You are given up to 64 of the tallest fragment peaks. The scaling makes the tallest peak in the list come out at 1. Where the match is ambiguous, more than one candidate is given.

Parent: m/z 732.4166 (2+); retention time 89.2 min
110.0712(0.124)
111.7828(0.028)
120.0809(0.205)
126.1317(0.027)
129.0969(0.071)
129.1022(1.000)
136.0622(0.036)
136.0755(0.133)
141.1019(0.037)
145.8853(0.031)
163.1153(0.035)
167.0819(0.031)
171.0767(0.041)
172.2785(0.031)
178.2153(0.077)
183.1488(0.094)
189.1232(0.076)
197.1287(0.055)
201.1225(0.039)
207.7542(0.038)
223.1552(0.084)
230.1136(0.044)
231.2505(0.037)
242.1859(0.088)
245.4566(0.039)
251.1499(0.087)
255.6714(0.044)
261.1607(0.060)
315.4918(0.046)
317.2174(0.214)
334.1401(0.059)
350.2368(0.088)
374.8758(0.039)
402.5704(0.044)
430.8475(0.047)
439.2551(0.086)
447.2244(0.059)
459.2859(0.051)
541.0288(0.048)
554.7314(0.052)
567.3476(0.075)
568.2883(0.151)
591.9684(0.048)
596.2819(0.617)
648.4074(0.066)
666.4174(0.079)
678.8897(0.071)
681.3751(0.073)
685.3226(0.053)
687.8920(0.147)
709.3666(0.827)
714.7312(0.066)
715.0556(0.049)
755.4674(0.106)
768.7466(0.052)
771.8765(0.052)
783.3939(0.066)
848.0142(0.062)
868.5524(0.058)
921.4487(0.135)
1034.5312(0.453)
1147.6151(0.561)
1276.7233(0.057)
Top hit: [-17.0265]-QAYLHIPDIIKVA
Est. probability: 99%
Chemical formula: C70H110N16O18
Monoisotopic mass: 1462.8184 Da
Error: +0.2 ppm
Share of listed intensity explained: 57%
Bonds covered: 7 of 12
Protein match: Pyruvate carboxylase, mitochondrial (PC, P11498)
Position in protein: 94-106
Taxon: Homo sapiens
Measured neutral mass: 1462.819 Da
Residues the ladder does not order: Q1-H5, P7-D8
Ion assignments: 189.1232 is y2, 317.2174 is y3, 755.4674 is y7, 868.5524 is y8, 596.2819 is b5, 709.3666 is b6, 921.4487 is b8, 1034.5312 is b9, 1147.6151 is b10, 687.8920 is b12++, 678.8897 is b12-H2O++, 568.2883 is a5, 681.3751 is a6, 223.1552 is int(LH-CO), 242.1859 is int(IK), 251.1499 is int(LH), 439.2551 is int(IPDI), 567.3476 is int(PDIIK), 666.4174 is int(PDIIKV), 110.0712 is Imm-H, 136.0755 is Imm-Y

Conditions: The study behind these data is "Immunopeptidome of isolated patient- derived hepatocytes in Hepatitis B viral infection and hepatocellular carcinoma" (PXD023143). Biological source: Homo sapiens. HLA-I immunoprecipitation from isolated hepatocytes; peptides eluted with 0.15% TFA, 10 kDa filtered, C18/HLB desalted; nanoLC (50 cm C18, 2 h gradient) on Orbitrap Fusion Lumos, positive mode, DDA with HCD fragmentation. The sample: extract: HLA-I bound peptides (immunoprecipitation). The spectra come from peptides that were not subjected to protease digestion. Acquisition: HCD on Orbitrap Fusion Lumos.